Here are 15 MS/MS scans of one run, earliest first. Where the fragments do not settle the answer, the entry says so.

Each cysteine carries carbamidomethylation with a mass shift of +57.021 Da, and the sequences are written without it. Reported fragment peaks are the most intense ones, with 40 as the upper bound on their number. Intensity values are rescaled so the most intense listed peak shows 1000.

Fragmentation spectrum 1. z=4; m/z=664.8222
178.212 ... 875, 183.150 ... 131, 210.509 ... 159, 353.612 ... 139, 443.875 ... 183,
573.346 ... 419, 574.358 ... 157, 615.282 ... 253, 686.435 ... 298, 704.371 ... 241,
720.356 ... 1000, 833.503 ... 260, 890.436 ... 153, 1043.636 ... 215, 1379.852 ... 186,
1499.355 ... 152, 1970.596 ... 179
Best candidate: NGDFHYK(gg)QIPISDHWSQNLSR
How sure: possible, 60%
Other contenders: -
Precursor neutral mass: 2655.260 Da
Fragment assignments: 615.282 y10(2+); 704.371 y6; 720.356 y12(2+); 890.436 y7

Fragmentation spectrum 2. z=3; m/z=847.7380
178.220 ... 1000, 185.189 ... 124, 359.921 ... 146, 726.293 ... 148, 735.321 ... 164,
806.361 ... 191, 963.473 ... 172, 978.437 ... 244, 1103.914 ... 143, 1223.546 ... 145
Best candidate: AIK(gg)QMFGPFPSSSATAACNATNR
How sure: possible, 60%
Other contenders: -
Precursor neutral mass: 2540.192 Da
Fragment assignments: 735.321 y6; 806.361 y7; 978.437 y9; 1223.546 y12

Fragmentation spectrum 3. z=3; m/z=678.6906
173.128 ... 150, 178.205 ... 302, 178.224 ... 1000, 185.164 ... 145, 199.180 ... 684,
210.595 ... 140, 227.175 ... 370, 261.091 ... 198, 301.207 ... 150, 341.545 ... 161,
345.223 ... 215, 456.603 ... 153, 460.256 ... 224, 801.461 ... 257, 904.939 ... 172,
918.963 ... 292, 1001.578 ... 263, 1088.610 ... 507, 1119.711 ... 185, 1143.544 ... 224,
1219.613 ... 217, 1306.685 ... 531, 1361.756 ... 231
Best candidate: LLESGDLSMSSIK(gg)VDGIR
How sure: probable, 90%
Other contenders: -
Molecular formula: C85H148N24O31S
Calculated mass: 2033.0463 Da
Organism: Homo sapiens
Precursor neutral mass: 2033.050 Da
Fragment assignments: 199.180 a2; 227.175 b2; 345.223 y3; 460.256 y4; 801.461 y6; 1001.578 y8; 1088.610 y9; 1306.685 y11

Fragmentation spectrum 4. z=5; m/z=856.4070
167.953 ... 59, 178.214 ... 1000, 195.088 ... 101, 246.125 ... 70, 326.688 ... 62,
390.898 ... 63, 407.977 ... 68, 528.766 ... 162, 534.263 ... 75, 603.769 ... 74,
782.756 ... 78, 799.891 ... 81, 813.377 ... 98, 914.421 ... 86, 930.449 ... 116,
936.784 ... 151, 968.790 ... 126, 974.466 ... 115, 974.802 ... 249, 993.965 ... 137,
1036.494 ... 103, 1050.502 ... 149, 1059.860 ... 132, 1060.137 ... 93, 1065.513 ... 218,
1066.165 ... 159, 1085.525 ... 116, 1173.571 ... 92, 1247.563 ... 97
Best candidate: GHQK(gg)EGYGLSWNSNLSGHLLSASDDHTVCLWDINAGPK
How sure: possible, 60%
Other contenders: -
Precursor neutral mass: 4276.999 Da
Fragment assignments: 195.088 b2; 914.421 b7; 974.466 y27(3+); 974.802 y27(3+) M+1; 1036.494 y28(3+); 1065.513 y29(3+); 1173.571 y10

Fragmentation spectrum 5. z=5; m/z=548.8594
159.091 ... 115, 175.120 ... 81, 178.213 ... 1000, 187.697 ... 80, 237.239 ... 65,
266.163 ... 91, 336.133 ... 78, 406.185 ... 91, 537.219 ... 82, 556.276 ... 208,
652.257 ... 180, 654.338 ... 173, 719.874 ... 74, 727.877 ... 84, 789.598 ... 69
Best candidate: HKPFVSHFMPVM(ox)FSLTWDMACR
How sure: probable, 85%
Other contenders: -
Molecular formula: C125H182N32O30S4
Calculated mass: 2739.2582 Da
Organism: Homo sapiens
Precursor neutral mass: 2739.261 Da
Fragment assignments: 159.091 imm. W; 175.120 y1; 266.163 b2; 406.185 y3; 537.219 y4; 556.276 b9(2+); 652.257 y5; 654.338 b11(2+)

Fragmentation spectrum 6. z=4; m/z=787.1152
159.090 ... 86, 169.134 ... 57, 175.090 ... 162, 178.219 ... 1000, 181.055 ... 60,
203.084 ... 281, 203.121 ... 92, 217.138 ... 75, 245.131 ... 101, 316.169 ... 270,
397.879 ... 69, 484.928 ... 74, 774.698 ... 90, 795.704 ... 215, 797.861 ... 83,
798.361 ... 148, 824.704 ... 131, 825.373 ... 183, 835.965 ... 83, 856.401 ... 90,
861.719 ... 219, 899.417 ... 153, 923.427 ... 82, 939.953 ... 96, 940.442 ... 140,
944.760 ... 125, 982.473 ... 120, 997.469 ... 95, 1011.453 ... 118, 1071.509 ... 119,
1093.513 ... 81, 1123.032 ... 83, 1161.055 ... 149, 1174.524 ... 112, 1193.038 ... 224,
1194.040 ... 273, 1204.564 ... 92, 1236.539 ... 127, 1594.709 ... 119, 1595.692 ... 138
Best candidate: MAIMVQSPM(ox)FDGKVPHWYHFSCFWK
How sure: probable, 85%
Other contenders: -
Molecular formula: C148H205N35O34S4
Calculated mass: 3144.4271 Da
Organism: Homo sapiens
Precursor neutral mass: 3144.432 Da
Fragment assignments: 159.090 imm. W; 175.090 a2; 203.084 b2; 316.169 b3; 795.704 y18(3+); 797.861 y11(2+); 798.361 y11(2+) M+1; 824.704 y19(3+); 939.953 y14(2+); 997.469 y15(2+); 1011.453 y7; 1174.524 y8; 1193.038 y18(2+); 1204.564 y19-CH4SO(2+); 1236.539 y19(2+); 1594.709 y11

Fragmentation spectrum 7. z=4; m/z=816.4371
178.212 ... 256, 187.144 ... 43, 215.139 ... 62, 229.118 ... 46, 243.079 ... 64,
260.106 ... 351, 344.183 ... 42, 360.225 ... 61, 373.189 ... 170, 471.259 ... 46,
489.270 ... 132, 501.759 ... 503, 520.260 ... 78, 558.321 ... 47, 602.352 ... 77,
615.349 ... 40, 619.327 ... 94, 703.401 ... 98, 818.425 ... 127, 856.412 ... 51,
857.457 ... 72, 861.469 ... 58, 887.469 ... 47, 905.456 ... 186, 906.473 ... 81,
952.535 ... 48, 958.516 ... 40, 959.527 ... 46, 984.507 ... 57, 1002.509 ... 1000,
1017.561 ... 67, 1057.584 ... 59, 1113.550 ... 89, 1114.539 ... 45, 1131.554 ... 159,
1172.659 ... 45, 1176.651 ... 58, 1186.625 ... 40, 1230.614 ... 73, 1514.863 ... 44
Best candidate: GGMQIFVKTLTGK(gg)TITLEVEPSDTIENVK
How sure: probable, 85%
Other contenders: -
Molecular formula: C143H240N36O48S
Calculated mass: 3261.7166 Da
Precursor neutral mass: 3261.719 Da
Fragment assignments: 187.144 int TL-CO; 215.139 int TL; 229.118 int EV; 260.106 int MQ; 344.183 int TLE; 360.225 y3; 373.189 int MQI; 471.259 y4-H2O; 489.270 y4; 501.759 y9(2+); 520.260 int MQIF; 558.321 int K(gg)TIT; 602.352 y5; 703.401 y6; 818.425 y7; 861.469 b8; 905.456 y8; 952.535 b17(2+); 984.507 y9-H2O; 1002.509 y9; 1057.584 b10-H2O; 1113.550 y10-H2O; 1114.539 y10-NH3; 1131.554 y10; 1176.651 b11; 1230.614 y11

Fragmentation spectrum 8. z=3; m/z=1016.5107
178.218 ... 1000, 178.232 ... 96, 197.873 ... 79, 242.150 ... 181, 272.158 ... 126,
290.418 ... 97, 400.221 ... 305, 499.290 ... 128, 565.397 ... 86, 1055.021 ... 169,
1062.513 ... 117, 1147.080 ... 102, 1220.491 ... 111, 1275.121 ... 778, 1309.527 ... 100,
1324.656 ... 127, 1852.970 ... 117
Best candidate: SAIQVPTDLAQK(gg)FADTHSMPLFETSAK
How sure: possible, 50%
Other contenders: SAIQVPTDLAQKFADTHSMPLFETSAK(gg) [unlikely, 10%]
The doubt is over which residue is modified.
Precursor neutral mass: 3046.510 Da
Fragment assignments (best match): 272.158 b3; 400.221 b4; 499.290 b5; 1275.121 y22(2+); 1324.656 y23(2+)

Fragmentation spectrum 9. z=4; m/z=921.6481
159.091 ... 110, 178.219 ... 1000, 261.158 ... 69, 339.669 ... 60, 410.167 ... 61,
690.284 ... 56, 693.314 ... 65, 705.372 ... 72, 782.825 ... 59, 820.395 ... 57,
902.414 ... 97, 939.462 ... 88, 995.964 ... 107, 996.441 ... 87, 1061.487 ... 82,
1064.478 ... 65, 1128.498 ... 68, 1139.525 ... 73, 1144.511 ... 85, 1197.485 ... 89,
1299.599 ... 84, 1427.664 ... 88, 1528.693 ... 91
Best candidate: EGTSAVENLNEMQCMWFQTECAQAYK(gg)AMNK
How sure: possible, 60%
Other contenders: -
Precursor neutral mass: 3682.563 Da
Fragment assignments: 159.091 imm. W; 261.158 y2; 705.372 y5; 902.414 y14(2+); 939.462 y7; 1144.511 b11; 1427.664 y11; 1528.693 y12

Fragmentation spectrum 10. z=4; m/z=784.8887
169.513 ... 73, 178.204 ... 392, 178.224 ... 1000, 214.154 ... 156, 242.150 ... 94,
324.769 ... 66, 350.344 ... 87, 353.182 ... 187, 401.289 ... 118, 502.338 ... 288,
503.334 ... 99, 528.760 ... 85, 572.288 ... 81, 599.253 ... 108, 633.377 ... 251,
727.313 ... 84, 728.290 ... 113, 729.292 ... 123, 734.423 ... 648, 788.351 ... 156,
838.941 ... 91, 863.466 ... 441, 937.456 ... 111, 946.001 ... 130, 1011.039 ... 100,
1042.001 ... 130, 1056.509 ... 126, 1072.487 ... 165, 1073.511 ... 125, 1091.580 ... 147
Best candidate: QLQMDEMK(gg)QTIAKQEEDLETMTILR
How sure: probable, 85%
Other contenders: -
Molecular formula: C130H222N36O47S3
Calculated mass: 3135.5250 Da
Organism: Homo sapiens
Precursor neutral mass: 3135.526 Da
Fragment assignments: 214.154 a2; 242.150 b2; 353.182 b3-NH3; 401.289 y3; 502.338 y4; 599.253 b5-NH3; 633.377 y5; 727.313 b6-H2O; 728.290 b6-NH3; 734.423 y6; 838.941 y14(2+); 863.466 y7; 946.001 y16(2+); 1072.487 b17-NH3(2+); 1091.580 y9

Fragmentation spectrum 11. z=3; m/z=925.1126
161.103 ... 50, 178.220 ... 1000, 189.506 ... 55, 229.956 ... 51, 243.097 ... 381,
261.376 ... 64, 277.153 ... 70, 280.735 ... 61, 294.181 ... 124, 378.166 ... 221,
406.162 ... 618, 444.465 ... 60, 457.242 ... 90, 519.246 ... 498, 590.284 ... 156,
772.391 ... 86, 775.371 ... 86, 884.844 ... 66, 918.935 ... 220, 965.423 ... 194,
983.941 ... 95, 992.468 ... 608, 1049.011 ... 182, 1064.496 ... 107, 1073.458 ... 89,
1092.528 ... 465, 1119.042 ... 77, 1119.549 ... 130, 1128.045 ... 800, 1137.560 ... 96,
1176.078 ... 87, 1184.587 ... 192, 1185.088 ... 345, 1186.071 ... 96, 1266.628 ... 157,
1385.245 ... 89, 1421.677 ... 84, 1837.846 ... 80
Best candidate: (ac)-AEYLASIFGTEKDK(gg)VNCSFYFK
How sure: possible, 50%
Other contenders: (ac)-AEYLASIFGTEK(gg)DKVNCSFYFK [possible, 50%]
The doubt is over which residue is modified.
Precursor neutral mass: 2772.316 Da
Fragment assignments (best match): 243.097 b2; 277.153 y2-NH3; 294.181 y2; 378.166 a3; 406.162 b3; 457.242 y3; 519.246 b4; 590.284 b5; 772.391 b7-H2O; 775.371 y11(2+); 918.935 y14(2+); 965.423 y7; 992.468 y15(2+); 1049.011 y16(2+); 1064.496 y8; 1092.528 y17(2+); 1119.042 y18-H2O(2+); 1119.549 y18-H2O(2+) M+1; 1128.045 y18(2+); 1176.078 y19-NH3(2+); 1184.587 y19(2+); 1185.088 y19(2+) M+1

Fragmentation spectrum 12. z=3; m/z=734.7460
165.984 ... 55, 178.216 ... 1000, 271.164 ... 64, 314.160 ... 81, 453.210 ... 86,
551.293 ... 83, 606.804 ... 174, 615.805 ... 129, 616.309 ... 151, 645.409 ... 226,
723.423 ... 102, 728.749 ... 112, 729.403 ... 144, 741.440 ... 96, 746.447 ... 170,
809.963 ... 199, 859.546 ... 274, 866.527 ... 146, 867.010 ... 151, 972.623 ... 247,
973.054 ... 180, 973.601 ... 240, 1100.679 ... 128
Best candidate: EQNVLHMLHQILTPFLLR
How sure: probable, 90%
Other contenders: -
Molecular formula: C101H164N28O25S
Calculated mass: 2201.2143 Da
Organism: Homo sapiens
Precursor neutral mass: 2201.216 Da
Fragment assignments: 453.210 b4-H2O; 606.804 b10-H2O(2+); 615.805 b10(2+); 616.309 b10(2+) M+1; 645.409 y5; 728.749 p-H2O(3+); 741.440 y12(2+); 746.447 y6; 809.963 y13(2+); 859.546 y7; 972.623 y8; 973.054 y16(2+); 1100.679 y9

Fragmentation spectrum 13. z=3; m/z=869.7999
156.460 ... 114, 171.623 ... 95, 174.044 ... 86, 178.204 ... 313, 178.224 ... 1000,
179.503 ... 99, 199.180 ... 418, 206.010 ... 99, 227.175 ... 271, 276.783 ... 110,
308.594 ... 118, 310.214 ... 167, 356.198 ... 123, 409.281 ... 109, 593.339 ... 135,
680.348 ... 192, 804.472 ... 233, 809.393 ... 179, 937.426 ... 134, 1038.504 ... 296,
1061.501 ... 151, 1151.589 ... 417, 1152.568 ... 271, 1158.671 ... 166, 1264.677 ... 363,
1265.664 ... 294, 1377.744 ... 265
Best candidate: IITVSMEDVK(gg)ILLTQENPFFR
How sure: probable, 90%
Other contenders: -
Molecular formula: C118H191N29O35S
Calculated mass: 2606.3778 Da
Organism: Homo sapiens
Precursor neutral mass: 2606.378 Da
Fragment assignments: 199.180 a2; 227.175 b2; 310.214 b3-H2O; 409.281 b4-H2O; 680.348 y5; 809.393 y6; 1038.504 y8; 1151.589 y9; 1264.677 y10; 1377.744 y11

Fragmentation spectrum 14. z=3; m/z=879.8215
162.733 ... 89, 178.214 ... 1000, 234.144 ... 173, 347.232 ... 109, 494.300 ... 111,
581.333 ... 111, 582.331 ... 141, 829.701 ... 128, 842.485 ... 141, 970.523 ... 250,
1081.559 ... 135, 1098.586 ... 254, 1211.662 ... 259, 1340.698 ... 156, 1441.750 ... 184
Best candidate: LTK(gg)LQSVQALTEIQEFISFISK
How sure: probable, 90%
Other contenders: -
Molecular formula: C120H197N29O37
Calculated mass: 2636.4425 Da
Organism: Homo sapiens
Precursor neutral mass: 2636.443 Da
Fragment assignments: 234.144 y2; 347.232 y3; 494.300 y4; 581.333 y5; 970.523 y8; 1081.559 y9-NH3; 1098.586 y9; 1211.662 y10; 1340.698 y11; 1441.750 y12

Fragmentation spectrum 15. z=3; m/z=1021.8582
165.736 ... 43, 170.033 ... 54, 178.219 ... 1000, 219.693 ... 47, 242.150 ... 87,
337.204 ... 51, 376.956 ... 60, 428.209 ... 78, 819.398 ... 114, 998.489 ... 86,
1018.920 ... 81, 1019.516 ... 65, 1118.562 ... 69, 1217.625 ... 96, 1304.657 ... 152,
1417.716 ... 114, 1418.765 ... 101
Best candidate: IQDALSTVLQYAEDVLSGK(gg)VSADNTVGR
How sure: probable, 90%
Other contenders: -
Molecular formula: C130H215N37O48
Calculated mass: 3062.5520 Da
Organism: Homo sapiens
Precursor neutral mass: 3062.553 Da
Fragment assignments: 242.150 b2; 428.209 b4; 819.398 y8; 1118.562 y20(2+); 1217.625 y11; 1304.657 y12; 1417.716 y13

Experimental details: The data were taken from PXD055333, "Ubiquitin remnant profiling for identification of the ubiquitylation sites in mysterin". Source species: Homo sapiens. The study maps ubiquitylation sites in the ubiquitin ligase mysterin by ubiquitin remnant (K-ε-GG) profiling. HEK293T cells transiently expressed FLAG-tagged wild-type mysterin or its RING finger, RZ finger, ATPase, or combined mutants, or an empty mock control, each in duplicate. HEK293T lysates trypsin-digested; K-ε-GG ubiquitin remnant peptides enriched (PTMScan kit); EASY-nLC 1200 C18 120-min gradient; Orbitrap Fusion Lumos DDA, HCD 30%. Sample conditions: strain: HEK293T; material: cells; genotype: mysterin RING finger and RZ finger mutant (H4014N/H4509A) overexpression; extract: K-ε-GG ubiquitin remnant peptide enrichment. Proteins were subjected to digestion with trypsin. MS2 spectra: HCD, acquired on Orbitrap Fusion Lumos.